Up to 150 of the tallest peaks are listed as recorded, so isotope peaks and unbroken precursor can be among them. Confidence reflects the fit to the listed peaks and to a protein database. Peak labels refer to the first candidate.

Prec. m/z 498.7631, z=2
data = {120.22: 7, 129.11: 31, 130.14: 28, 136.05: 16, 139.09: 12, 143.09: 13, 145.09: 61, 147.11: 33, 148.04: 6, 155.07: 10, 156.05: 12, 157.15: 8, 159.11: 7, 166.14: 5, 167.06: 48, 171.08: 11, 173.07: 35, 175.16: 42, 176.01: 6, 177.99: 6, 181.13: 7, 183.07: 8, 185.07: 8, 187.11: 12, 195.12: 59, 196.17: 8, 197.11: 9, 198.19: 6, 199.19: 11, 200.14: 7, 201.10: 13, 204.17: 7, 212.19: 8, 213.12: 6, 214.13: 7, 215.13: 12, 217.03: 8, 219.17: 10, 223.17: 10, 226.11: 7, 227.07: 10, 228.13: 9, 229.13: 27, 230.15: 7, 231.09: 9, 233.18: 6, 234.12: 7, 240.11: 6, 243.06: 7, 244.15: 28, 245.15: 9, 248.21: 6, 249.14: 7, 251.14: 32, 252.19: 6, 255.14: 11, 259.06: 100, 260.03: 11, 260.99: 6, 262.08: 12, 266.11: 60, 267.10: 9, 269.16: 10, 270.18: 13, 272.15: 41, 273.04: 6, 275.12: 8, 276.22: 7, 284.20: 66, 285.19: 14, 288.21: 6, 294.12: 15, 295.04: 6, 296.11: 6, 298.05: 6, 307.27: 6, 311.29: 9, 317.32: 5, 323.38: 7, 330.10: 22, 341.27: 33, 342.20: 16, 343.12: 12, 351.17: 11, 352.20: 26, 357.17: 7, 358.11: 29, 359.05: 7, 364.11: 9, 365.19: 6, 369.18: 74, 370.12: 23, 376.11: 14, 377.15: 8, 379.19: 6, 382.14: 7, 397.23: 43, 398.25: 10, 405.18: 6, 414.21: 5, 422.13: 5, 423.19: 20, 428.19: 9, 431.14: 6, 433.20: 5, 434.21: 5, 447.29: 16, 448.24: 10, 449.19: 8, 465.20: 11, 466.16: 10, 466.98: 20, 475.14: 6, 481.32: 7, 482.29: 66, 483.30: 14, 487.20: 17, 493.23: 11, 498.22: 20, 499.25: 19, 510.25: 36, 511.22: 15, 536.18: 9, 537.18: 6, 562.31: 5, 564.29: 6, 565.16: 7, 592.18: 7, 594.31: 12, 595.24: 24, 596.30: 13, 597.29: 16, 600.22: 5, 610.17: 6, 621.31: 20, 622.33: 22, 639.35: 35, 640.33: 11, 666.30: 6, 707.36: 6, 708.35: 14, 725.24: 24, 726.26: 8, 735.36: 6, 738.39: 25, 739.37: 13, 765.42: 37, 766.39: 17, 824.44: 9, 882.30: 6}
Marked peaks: 147.11 y1+, 284.20 y2+, 397.23 y3+, 510.25 y4+, 639.35 y5+, 738.39 y6+, 259.06 b2+, 358.11 b3+, 487.20 b4+, 600.22 b5+, 129.11 y1-H2O+, 266.11 y2-H2O+, 379.19 y3-H2O+, 621.31 y5-H2O+, 622.33 y5-NH3+, 231.09 a2+, 330.10 a3+, 359.05 b3+ M+1, 398.25 y3+ M+1, 511.22 y4+ M+1, 640.33 y5+ M+1, 739.37 y6+ M+1
ID: [-17.0265]-QM[+15.9949]VEILHK
Match confidence: 99%
Modifications: ammonia loss on the N-terminus and oxidation on M2
Chemical formula: C44H73N11O13S
Intensity explained: 27%
Backbone bonds with an ion: 6 of 7
Source protein: Glutaredoxin-3 (Glrx3, Q9JLZ1)
Position in protein: 166-173
Organism: Rattus norvegicus

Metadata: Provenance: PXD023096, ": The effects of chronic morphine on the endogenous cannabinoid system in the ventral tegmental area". The sample was prepared from Rattus norvegicus. These spectra were measured on Orbitrap Fusion Lumos. Low-resolution MS/MS; allow 0.5 m/z on fragment masses.